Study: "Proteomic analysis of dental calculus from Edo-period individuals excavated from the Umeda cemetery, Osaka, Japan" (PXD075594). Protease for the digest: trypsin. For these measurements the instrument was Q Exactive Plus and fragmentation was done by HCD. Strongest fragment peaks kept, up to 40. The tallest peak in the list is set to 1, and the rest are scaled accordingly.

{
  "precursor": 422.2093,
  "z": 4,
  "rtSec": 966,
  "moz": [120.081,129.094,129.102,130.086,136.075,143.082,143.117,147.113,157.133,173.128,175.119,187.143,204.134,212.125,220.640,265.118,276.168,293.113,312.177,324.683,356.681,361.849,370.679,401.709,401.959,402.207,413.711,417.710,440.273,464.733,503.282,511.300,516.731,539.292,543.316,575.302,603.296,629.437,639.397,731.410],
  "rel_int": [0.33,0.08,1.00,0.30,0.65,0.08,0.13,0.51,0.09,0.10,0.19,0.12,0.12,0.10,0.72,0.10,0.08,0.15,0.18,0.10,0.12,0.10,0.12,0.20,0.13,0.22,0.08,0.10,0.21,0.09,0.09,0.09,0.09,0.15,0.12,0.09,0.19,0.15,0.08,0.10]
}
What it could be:
#1 M(+15.99)REGIHYEVDHRK (prob. 90%)
Elemental formula: C71H112N24O22S | Error: -1.3 ppm | Matched intensity: 60% | Bond coverage: 5 of 12 | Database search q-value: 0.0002 | Measured neutral mass: 1684.808 Da
Peak assignments: y1-H2O (129.10); y1-NH3 (130.09); imm Y (136.08); y1 (147.11); y3-NH3^2+ (212.13); y3^2+ (220.64); int. YE-CO (265.12); int. YE (293.11); y8^3+ (361.85); b6^2+ (370.68); precursor-H2O^4+ (417.71); y3 (440.27); y7-H2O^2+ (464.73); b8^2+ (516.73); b5-CH4SO (539.29); b5 (603.30)